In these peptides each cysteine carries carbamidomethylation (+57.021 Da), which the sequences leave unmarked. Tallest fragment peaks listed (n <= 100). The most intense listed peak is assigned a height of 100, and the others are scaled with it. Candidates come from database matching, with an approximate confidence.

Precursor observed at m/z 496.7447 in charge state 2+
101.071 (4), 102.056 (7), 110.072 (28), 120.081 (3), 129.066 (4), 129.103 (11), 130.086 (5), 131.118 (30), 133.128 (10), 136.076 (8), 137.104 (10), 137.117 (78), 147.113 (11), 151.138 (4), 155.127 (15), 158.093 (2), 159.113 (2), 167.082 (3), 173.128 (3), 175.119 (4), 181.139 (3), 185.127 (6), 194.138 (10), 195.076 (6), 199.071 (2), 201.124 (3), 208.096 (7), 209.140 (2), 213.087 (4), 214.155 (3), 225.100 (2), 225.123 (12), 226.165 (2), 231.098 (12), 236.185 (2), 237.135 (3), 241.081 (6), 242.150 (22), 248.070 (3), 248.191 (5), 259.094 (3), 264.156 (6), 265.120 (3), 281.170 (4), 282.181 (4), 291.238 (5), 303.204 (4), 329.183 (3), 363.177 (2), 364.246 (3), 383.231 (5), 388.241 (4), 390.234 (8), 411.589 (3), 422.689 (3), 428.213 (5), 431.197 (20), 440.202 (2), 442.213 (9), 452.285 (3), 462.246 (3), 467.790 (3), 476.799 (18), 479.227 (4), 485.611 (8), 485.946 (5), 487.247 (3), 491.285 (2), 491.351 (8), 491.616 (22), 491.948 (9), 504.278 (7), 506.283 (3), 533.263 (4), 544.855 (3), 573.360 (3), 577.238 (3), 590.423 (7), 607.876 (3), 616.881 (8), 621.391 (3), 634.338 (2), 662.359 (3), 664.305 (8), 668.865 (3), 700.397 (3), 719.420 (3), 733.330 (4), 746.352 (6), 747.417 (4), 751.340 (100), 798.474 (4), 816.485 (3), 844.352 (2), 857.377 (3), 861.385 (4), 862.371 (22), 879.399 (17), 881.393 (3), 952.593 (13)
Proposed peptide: IQSCNSGVK 99%
Modifications: only the fixed ones
Calculated monoisotopic mass: 991.4757 Da
Error: -0.8 ppm
Share of listed intensity explained: 34%
Bonds covered: 7 of 8
From protein: PHD finger protein 3 (PHF3, Q92576)
Protein positions: 558-566
Protein's organism: Homo sapiens
Peak labels:
m/z 147.11: y1 +K
m/z 303.20: y3 +GV
m/z 390.23: y4 +S
m/z 504.28: y5 +N
m/z 664.31: y6 +C
m/z 751.34: y7 +S
m/z 879.40: y8 +Q
m/z 440.20: y8 2+
m/z 242.15: b2 +IQ
m/z 329.18: b3 +S
m/z 129.10: y1-H2O
m/z 130.09: y1-NH3
m/z 487.25: y5-NH3
m/z 733.33: y7-H2O
m/z 861.39: y8-H2O
m/z 862.37: y8-NH3
m/z 431.20: y8-H2O 2+
m/z 225.12: b2-NH3
m/z 214.16: a2
m/z 101.07: imm Q

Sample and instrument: The sample material stems from Homo sapiens. Proteins were proteolysed with trypsin. Ions fragmented via HCD.